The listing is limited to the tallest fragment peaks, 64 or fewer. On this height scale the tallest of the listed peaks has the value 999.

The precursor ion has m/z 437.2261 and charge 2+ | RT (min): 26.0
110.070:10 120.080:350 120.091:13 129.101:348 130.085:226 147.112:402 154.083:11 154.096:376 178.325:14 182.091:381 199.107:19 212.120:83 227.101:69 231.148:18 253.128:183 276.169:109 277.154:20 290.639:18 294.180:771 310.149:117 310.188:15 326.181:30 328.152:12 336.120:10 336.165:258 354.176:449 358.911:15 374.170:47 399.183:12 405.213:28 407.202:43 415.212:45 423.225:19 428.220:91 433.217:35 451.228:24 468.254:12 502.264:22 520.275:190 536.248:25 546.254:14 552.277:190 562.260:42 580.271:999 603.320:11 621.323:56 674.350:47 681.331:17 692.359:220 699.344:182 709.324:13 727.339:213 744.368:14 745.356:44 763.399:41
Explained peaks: no assignments
Rank 1: no confident match
Measured neutral mass: 872.438 Da

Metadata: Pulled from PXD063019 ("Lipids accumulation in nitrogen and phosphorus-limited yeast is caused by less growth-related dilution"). Species listed for the study: Yarrowia lipolytica and Rhodotorula toruloides. The sample: strain: IFO0880; material: cells; method: label-free data-dependent acquisition, Orbitrap Fusion Lumos. Enzymatic digestion was performed using trypsin. The method of fragmentation was HCD.